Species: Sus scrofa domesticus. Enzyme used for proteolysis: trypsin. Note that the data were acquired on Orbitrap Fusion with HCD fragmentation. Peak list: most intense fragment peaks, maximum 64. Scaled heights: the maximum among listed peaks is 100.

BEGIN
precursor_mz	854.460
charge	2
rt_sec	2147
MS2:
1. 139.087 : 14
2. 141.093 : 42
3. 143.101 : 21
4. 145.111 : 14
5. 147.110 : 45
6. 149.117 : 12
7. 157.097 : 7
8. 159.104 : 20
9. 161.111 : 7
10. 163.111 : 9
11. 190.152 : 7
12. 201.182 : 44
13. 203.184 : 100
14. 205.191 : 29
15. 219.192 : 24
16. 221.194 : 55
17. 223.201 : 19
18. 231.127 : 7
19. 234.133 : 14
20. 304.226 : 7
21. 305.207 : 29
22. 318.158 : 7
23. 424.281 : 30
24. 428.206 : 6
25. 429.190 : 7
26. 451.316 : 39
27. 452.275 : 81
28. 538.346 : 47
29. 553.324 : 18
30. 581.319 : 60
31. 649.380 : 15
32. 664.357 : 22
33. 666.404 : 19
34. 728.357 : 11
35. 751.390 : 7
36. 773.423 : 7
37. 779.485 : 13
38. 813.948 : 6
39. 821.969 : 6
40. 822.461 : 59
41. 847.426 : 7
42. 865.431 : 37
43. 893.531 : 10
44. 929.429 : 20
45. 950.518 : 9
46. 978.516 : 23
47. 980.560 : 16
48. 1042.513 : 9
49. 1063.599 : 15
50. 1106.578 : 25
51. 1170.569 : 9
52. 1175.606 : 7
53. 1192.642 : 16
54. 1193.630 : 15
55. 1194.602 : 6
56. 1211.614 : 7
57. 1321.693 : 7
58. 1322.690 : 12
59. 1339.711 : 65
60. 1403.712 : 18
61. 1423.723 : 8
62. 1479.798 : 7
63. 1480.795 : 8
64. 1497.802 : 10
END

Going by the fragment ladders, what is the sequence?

The precursor, m/z 854.460 with charge state 2+, has neutral mass 1706.905 Da.

y ladder (C-terminus first), start = water + proton (19.018):
y1 451.316: +432.298 = K(+304.21)
y2 538.346: +87.030 = S
y3 666.404: +128.058 = Q
y4 779.485: +113.081 = L/I
y5 893.531: +114.046 = N
y6 980.560: +87.029 = S
From the final y ion to the whole peptide (MH+): 727.35 = residues not identified by this step

b ions, from the N-terminus, starting at a proton (1.007):
b1 452.275: +451.268 = F with the terminal +304.21
b2 581.319: +129.044 = E
b3 728.357: +147.038 = M(+15.99)
b5 929.429: +201.072 = a gap consistent with N + S
b6 1042.513: +113.084 = L/I
b7 1170.569: +128.056 = Q
Subtracting water and the last b ion from MH+: 519.33 = a gap consistent with K(+304.21) + S

Spectrum assigned to (+304.21)-FEM(+15.99)SNLQSK(+304.21) (calc. 1706.912 Da). The steps do not tell L from I, so the letters chosen there are not shown by the ladders.

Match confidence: confident
Annotation:
- y1, 451.316
- y2, 538.346
- y3, 666.404
- y4, 779.485
- y5, 893.531
- y6, 980.560
- b1, 452.275
- b2, 581.319
- b3, 728.357
- b5, 929.429
- b6, 1042.513
- b7, 1170.569
- y3-NH3, 649.380
- y7-CH4SO, 1063.599
- y8-CH4SO, 1192.642
- b3-CH4SO, 664.357
- b4-CH4SO, 751.390
- b5-CH4SO, 865.431
- b6-CH4SO, 978.516
- b7-CH4SO, 1106.578
- a1, 424.281
- a2, 553.324
- p-CH4SO^2, 822.461